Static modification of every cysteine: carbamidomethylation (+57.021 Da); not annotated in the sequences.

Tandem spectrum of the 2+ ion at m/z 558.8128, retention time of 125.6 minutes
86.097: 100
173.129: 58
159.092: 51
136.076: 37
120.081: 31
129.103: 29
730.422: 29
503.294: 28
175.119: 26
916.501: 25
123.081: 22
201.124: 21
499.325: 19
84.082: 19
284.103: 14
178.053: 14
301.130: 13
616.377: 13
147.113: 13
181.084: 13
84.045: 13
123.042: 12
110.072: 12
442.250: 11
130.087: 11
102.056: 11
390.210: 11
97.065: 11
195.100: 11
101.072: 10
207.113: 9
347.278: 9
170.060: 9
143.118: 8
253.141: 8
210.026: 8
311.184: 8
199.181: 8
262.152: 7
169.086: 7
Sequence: SIWNILQSR
Estimated probability: 60%
Not ruled out: SLWNLAREK (40%)
Another sequence also explains some of the peaks.
Assigned peaks (top candidate):
m/z 84.05: imm. Q-NH3
m/z 86.10: imm. L/I
m/z 101.07: imm. Q
m/z 159.09: imm. W
m/z 173.13: a2
m/z 175.12: y1
m/z 201.12: b2
m/z 262.15: y2
m/z 301.13: int WN
m/z 390.21: y3
m/z 503.29: y4
m/z 616.38: y5
m/z 730.42: y6
m/z 916.50: y7

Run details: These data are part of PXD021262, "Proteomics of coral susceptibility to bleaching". Conditions of this sample: organism: Montipora capitata; material: coral tissue and skeletal matrix. The protein sample was treated with trypsin for digestion. Run on Q Exactive, fragmented with HCD.